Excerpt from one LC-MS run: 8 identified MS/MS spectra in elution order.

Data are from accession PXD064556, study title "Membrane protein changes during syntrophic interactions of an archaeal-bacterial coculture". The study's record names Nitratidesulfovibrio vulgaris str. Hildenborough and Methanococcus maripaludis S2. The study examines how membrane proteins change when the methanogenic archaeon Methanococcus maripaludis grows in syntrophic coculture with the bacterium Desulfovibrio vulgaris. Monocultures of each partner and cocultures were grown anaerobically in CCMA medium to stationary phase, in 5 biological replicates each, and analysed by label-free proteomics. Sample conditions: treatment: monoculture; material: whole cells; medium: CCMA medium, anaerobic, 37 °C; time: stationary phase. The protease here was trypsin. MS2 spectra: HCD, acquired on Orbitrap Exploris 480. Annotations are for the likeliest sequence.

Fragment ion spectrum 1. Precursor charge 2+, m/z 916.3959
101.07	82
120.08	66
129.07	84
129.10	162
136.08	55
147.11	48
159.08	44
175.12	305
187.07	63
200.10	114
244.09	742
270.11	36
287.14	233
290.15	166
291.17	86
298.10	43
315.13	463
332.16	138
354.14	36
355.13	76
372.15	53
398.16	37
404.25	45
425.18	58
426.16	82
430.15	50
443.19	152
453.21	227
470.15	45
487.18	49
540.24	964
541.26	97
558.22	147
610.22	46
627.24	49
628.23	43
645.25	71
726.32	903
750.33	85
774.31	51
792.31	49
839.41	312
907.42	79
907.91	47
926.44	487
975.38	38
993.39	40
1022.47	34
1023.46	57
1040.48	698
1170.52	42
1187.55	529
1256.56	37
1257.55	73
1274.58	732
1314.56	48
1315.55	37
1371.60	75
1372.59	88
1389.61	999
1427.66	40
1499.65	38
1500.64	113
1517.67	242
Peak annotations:
| m/z | ion |
|---|---|
| 175.12 | y1 +R |
| 290.15 | y2 +D |
| 453.21 | y3 +Y |
| 540.24 | y4 +S |
| 726.32 | y5 +W |
| 839.41 | y6 +L |
| 926.44 | y7 +S |
| 1040.48 | y8 +N |
| 1187.55 | y9 +F |
| 1274.58 | y10 +S |
| 1389.61 | y11 +D |
| 1517.67 | y12 +Q |
| 129.07 | b2 +AG |
| 244.09 | b3 +D |
| 315.13 | b4 +A |
| 443.19 | b5 +Q |
| 558.22 | b6 +D |
| 645.25 | b7 +S |
| 792.31 | b8 +F |
| 993.39 | b10 +NS |
| 1022.47 | y8-H2O |
| 1023.46 | y8-NH3 |
| 1170.52 | y9-NH3 |
| 1256.56 | y10-H2O |
| 1257.55 | y10-NH3 |
| 1371.60 | y11-H2O |
| 1372.59 | y11-NH3 |
| 1499.65 | y12-H2O |
| 1500.64 | y12-NH3 |
| 750.33 | y12-H2O++ |
| 425.18 | b5-H2O |
| 426.16 | b5-NH3 |
| 627.24 | b7-H2O |
| 628.23 | b7-NH3 |
| 774.31 | b8-H2O |
| 975.38 | b10-H2O |
| 101.07 | a2 |
| 287.14 | a4 |
| 159.08 | internal DA-CO |
| 187.07 | internal DA |
| 200.10 | internal AQ |
| 430.15 | internal DAQD |
| 120.08 | Imm-F |
| 136.08 | Imm-Y |
Proposed peptides:
1. AGDAQDSFNSLWSYDR (0.90)
Intensity explained: 89% | From protein: Glyceraldehyde-3-phosphate dehydrogenase (gap, Q6M0E6)

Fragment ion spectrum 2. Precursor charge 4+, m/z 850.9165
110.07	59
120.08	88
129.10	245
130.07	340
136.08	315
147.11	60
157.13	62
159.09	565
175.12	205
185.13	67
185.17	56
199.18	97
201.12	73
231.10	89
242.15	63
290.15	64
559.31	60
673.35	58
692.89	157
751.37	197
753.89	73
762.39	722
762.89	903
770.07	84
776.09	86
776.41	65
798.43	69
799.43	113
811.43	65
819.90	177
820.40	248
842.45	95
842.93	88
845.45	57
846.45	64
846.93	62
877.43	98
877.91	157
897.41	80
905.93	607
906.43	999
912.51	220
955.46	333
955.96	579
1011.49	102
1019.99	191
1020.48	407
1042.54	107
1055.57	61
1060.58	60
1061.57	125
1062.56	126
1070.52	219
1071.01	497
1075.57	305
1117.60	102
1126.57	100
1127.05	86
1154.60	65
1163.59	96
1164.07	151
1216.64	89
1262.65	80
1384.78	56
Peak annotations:
| m/z | ion |
|---|---|
| 175.12 | y1 +R |
| 290.15 | y2 +D |
| 762.39 | y12++ |
| 819.90 | y13++ +D |
| 905.93 | y15++ +GD |
| 955.46 | y16++ +V |
| 1019.99 | y17++ +E |
| 185.13 | b2 +LA |
| 912.51 | b8 |
| 1075.57 | b9 +Y |
| 897.41 | y15-NH3++ |
| 157.13 | a2 |
| 120.08 | Imm-F |
| 136.08 | Imm-Y |
| 159.09 | Imm-W |
| 762.89 | y12++ isotope |
| 820.40 | y13++ isotope |
| 906.43 | y15++ isotope |
| 955.96 | y16++ isotope |
| 1020.48 | y17++ isotope |
Proposed peptides:
1. LAEKLDLEYWTEVGDDPFYLEGRKNEDR (0.90)
Intensity explained: 60% | From protein: Type-2 serine--tRNA ligase (serS, O30520)

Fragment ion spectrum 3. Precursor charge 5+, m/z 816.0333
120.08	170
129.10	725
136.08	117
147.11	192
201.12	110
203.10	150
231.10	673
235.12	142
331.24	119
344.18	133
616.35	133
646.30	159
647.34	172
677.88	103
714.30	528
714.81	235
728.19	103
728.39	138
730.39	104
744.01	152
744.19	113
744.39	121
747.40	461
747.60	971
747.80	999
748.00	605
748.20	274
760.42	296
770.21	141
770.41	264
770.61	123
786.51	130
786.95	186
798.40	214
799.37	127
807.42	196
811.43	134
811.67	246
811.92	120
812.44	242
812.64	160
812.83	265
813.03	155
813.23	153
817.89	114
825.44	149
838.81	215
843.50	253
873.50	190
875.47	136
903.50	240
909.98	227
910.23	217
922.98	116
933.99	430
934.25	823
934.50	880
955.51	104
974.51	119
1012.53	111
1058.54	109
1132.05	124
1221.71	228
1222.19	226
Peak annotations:
| m/z | ion |
|---|---|
| 147.11 | y1 +K |
| 331.24 | y3 +AL |
| 647.34 | y6 +NSD |
| 760.42 | y7 +L |
| 873.50 | y8 +L |
| 616.35 | y11++ +TEK |
| 786.95 | y14++ +VLE |
| 843.50 | y15++ +I |
| 1221.71 | y22++ |
| 747.40 | y35^5 |
| 231.10 | b2 +TE |
| 344.18 | b3 +I |
| 817.89 | b16++ |
| 1132.05 | b22++ |
| 129.10 | y1-H2O |
| 203.10 | a2 |
| 812.44 | p-H2O^5 |
| 812.64 | p-NH3^5 |
| 120.08 | Imm-F |
| 747.60 | y35^5 isotope |
| 747.80 | y35^5 2nd isotope |
| 748.00 | y35^5 3rd isotope |
Proposed peptides:
1. TEIPHANDTSFGVGHAPLSTTEKIVLETEKLLNSDALK (0.90)
Intensity explained: 45% | From protein: S-adenosylmethionine synthase (mat, P0CW63)

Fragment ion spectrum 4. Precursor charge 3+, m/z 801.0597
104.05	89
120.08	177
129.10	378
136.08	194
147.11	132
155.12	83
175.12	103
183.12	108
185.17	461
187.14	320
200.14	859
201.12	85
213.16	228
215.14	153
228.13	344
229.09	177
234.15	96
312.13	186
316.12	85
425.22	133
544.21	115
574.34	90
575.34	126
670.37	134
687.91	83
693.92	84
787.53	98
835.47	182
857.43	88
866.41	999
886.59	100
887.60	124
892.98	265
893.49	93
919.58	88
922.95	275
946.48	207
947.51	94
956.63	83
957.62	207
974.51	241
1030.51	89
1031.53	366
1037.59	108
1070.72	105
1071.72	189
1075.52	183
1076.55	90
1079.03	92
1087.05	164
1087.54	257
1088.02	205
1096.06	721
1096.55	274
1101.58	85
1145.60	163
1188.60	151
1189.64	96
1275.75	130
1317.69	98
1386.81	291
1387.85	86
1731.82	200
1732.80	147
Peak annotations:
| m/z | ion |
|---|---|
| 175.12 | y1 +R |
| 670.37 | y5 |
| 946.48 | y7 +FE |
| 1075.52 | y8 +E |
| 1188.60 | y9 +L |
| 866.41 | y14++ |
| 922.95 | y15++ +L |
| 1030.51 | y17++ +NT |
| 1087.54 | y18++ +N |
| 228.13 | b2 +NI |
| 1731.82 | b15 |
| 1079.03 | y18-NH3++ |
| 200.14 | a2 |
| 544.21 | internal PGEME |
| 104.05 | Imm-M |
| 120.08 | Imm-F |
| 136.08 | Imm-Y |
Proposed peptides:
1. NINNTLPGEMELEFEGYFKR (0.90)
Intensity explained: 36% | From protein: DNA polymerase (dnaB, Q6M091)

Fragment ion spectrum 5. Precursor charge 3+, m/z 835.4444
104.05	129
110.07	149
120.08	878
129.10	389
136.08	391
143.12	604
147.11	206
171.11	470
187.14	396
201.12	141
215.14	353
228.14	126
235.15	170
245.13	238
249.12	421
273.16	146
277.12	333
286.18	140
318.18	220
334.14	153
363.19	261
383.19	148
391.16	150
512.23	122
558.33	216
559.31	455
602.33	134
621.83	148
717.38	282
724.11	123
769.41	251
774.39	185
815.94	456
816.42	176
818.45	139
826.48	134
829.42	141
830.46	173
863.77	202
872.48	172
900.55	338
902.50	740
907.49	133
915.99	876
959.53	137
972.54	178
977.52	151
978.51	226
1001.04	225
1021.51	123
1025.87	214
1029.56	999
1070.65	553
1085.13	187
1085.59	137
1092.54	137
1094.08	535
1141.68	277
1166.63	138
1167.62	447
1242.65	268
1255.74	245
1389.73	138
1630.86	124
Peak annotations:
| m/z | ion |
|---|---|
| 147.11 | y1 +K |
| 363.19 | y3 +SE |
| 559.31 | y5 +PV |
| 717.38 | y7 +GT |
| 830.46 | y8 +I |
| 977.52 | y9 +F |
| 1242.65 | y11 +HQ |
| 621.83 | y11++ |
| 1389.73 | y12 +F |
| 1630.86 | y15 +GAL |
| 815.94 | y15++ |
| 872.48 | y16++ +L |
| 915.99 | y17++ +S |
| 972.54 | y18++ +I |
| 1001.04 | y19++ +G |
| 1029.56 | y20++ +G |
| 1094.08 | y21++ +E |
| 1167.62 | y22++ +F |
| 171.11 | b2 +AV |
| 318.18 | b3 +F |
| 129.10 | y1-H2O |
| 959.53 | y9-H2O |
| 907.49 | y17-NH3++ |
| 829.42 | b16-NH3++ |
| 143.12 | a2 |
| 201.12 | internal IS |
| 228.14 | internal GGI |
| 249.12 | internal FE-CO |
| 277.12 | internal FE |
| 334.14 | internal FEG |
| 391.16 | internal FEGG |
| 110.07 | Imm-H |
| 120.08 | Imm-F |
Proposed peptides:
1. AVFEGGISLGALFHQFIGTPVSEK (0.99)
Intensity explained: 60% | From protein: Dihydroneopterin aldolase (mptD, Q6M0M7)

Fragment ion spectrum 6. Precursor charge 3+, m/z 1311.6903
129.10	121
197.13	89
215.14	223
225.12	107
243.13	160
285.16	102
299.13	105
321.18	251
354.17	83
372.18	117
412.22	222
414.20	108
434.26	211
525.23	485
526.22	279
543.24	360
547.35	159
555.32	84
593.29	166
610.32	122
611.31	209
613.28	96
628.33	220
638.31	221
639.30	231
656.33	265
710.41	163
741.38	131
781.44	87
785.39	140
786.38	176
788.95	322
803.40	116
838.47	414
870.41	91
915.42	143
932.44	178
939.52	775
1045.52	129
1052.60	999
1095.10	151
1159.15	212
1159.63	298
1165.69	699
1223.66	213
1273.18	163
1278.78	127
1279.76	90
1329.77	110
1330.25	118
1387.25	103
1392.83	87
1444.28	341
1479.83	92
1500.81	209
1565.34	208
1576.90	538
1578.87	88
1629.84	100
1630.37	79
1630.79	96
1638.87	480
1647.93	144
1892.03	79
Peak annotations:
| m/z | ion |
|---|---|
| 321.18 | y3 +SSK |
| 434.26 | y4 +L |
| 547.35 | y5 +L |
| 710.41 | y6 +Y |
| 781.44 | y7 +A |
| 838.47 | y8 +G |
| 939.52 | y9 +T |
| 1052.60 | y10 +I |
| 1165.69 | y11 +I |
| 1278.78 | y12 +L |
| 1576.90 | y15 +PSN |
| 788.95 | y15++ |
| 1647.93 | y16 +A |
| 1095.10 | y21++ |
| 1159.15 | y22++ +K |
| 1223.66 | y23++ +E |
| 1387.25 | y26++ +DLV |
| 1444.28 | y27++ +N |
| 1500.81 | y28++ +I |
| 1565.34 | y29++ +E |
| 1638.87 | y30++ +F |
| 243.13 | b2 +EL |
| 372.18 | b3 +E |
| 543.24 | b5 +NG |
| 656.33 | b6 +I |
| 803.40 | b7 +F |
| 932.44 | b8 +E |
| 1045.52 | b9 +I |
| 129.10 | y1-H2O |
| 1630.37 | y30-NH3++ |
| 225.12 | b2-H2O |
| 354.17 | b3-H2O |
| 525.23 | b5-H2O |
| 526.22 | b5-NH3 |
| 639.30 | b6-NH3 |
| 785.39 | b7-H2O |
| 786.38 | b7-NH3 |
| 215.14 | a2 |
| 628.33 | a6 |
| 285.16 | internal NGI |
| 299.13 | internal PSN |
| 412.22 | internal PSNL |
| 414.20 | internal LENG |
| 613.28 | internal PTVEDA |
Proposed peptides:
1. ELENGIFEINDLVEKPTVEDAPSNLIITGAYLLSSK isolated at M+1 (0.90)
Intensity explained: 81%

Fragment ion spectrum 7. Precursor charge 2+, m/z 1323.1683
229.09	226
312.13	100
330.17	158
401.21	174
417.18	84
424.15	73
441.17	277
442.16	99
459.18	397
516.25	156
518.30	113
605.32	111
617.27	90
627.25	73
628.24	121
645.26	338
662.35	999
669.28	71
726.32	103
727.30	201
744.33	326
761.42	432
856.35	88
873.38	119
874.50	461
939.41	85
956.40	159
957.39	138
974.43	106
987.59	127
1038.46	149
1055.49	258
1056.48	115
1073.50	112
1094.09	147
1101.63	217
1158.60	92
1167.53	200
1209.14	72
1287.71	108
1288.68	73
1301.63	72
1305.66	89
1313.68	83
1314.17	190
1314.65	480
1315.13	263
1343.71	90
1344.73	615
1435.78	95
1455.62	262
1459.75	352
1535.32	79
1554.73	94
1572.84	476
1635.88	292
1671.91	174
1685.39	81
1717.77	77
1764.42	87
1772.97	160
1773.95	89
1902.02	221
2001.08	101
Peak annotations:
| m/z | ion |
|---|---|
| 518.30 | y4 |
| 605.32 | y5 +S |
| 662.35 | y6 +G |
| 761.42 | y7 +V |
| 874.50 | y8 +L |
| 987.59 | y9 +I |
| 1101.63 | y10 +N |
| 1287.71 | y11 +W |
| 1344.73 | y12 +G |
| 1459.75 | y13 +D |
| 1572.84 | y14 +L |
| 1671.91 | y15 +V |
| 1772.97 | y16 +T |
| 1902.02 | y17 +E |
| 2001.08 | y18 +V |
| 1094.09 | y19++ +W |
| 1158.60 | y20++ +E |
| 1209.14 | y21++ +T |
| 229.09 | b2 +NN |
| 459.18 | b4 +TE |
| 645.26 | b5 +W |
| 744.33 | b6 +V |
| 873.38 | b7 +E |
| 974.43 | b8 +T |
| 1073.50 | b9 +V |
| 312.13 | b3-H2O |
| 441.17 | b4-H2O |
| 442.16 | b4-NH3 |
| 627.25 | b5-H2O |
| 628.24 | b5-NH3 |
| 726.32 | b6-H2O |
| 727.30 | b6-NH3 |
| 856.35 | b7-NH3 |
| 956.40 | b8-H2O |
| 957.39 | b8-NH3 |
| 1055.49 | b9-H2O |
| 1056.48 | b9-NH3 |
| 617.27 | a5 |
| 1314.17 | p-H2O++ |
| 1314.65 | p-NH3++ |
| 330.17 | internal VET |
| 417.18 | internal TEW |
| 516.25 | internal TEWV |
Proposed peptides:
1. NNTEWVETVLDGWNILVGSNKEK (0.99)
Intensity explained: 79% | From protein: UDP-N-acetylglucosamine 2-epimerase homolog (MMP0357, Q6M0B4)

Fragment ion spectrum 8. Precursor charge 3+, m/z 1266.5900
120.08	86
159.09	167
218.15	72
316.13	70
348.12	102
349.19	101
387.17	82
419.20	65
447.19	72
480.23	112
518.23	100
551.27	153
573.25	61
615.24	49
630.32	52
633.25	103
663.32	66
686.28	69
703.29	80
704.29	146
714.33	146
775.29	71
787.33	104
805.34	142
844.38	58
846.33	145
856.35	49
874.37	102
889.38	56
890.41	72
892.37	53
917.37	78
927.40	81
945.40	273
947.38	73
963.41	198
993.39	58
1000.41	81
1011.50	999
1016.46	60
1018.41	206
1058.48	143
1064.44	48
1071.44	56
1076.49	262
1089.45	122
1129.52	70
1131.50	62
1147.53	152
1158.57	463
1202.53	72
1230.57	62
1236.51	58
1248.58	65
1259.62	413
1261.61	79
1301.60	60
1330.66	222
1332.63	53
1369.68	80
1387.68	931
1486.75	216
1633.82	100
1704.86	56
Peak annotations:
| m/z | ion |
|---|---|
| 218.15 | y2 +AK |
| 349.19 | y3 +M |
| 480.23 | y4 +M |
| 551.27 | y5 +A |
| 714.33 | y6 +Y |
| 1011.50 | y9 +PSL |
| 1158.57 | y10 +F |
| 1259.62 | y11 +T |
| 630.32 | y11++ |
| 1330.66 | y12 +A |
| 1387.68 | y13 +G |
| 1486.75 | y14 +V |
| 1633.82 | y15 +F |
| 1704.86 | y16 +A |
| 348.12 | b3 +MTD |
| 447.19 | b4 +V |
| 518.23 | b5 +A |
| 633.25 | b6 +D |
| 704.29 | b7 +A |
| 805.34 | b8 +T |
| 892.37 | b9 +S |
| 963.41 | b10 +A |
| 1076.49 | b11 +I |
| 1147.53 | b12 +A |
| 1248.58 | b13 +T |
| 1369.68 | y13-H2O |
| 686.28 | b7-H2O |
| 787.33 | b8-H2O |
| 874.37 | b9-H2O |
| 945.40 | b10-H2O |
| 1058.48 | b11-H2O |
| 1129.52 | b12-H2O |
| 1230.57 | b13-H2O |
| 1301.60 | b14-H2O |
| 663.32 | internal PSLYAM |
| 120.08 | Imm-F |
| 159.09 | Imm-W |
Proposed peptides:
1. MTDVADATSAIATASDQEWEAFVGATFPSLYAMMAK (0.98)
Intensity explained: 77% | From protein: Acetyl-CoA C-acetyltransferase (MMP1212, Q6LXY2)